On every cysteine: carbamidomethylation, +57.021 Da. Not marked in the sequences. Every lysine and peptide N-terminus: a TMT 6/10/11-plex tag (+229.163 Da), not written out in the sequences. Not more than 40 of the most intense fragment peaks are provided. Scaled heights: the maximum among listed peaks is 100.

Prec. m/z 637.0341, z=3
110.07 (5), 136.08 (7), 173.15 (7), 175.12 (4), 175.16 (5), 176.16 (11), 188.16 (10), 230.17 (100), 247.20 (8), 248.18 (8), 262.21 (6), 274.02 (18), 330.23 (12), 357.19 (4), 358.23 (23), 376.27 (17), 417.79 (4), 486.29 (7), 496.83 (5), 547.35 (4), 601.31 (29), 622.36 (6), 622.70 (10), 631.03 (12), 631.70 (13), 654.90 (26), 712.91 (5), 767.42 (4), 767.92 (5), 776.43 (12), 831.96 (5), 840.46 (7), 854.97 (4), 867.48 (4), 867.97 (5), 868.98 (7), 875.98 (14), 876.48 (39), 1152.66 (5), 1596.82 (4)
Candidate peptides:
1. QQDGGTTGTTKK	0.99
Elemental formula: C72[13C]12H144N19[15N]3O27
Calculated monoisotopic mass: 1908.0885 Da
Intensity explained: 54%
Taxon: Mus musculus
Annotated peaks:
m/z 230.17: tag ion
m/z 330.23: a1
m/z 358.23: b1
m/z 376.27: y1
m/z 417.79: y3^2
m/z 486.29: b2
m/z 496.83: y5^2
m/z 547.35: y6^2
m/z 601.31: b3
m/z 631.03: p-H2O^3
m/z 654.90: y9^2
m/z 767.42: b11^2
m/z 767.92: y11-NH3^2
m/z 776.43: y11^2

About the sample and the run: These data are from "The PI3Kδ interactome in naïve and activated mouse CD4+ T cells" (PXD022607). Organism of origin: Mus musculus. Conditions of this sample: material: CD4+ T cell blasts; extract: streptavidin affinity purification; mixed: p110δ-AviTag vs control pull-down, unstimulated vs TCR-stimulated. The proteins had been digested by trypsin. Recorded with HCD fragmentation (instrument: Q Exactive Plus).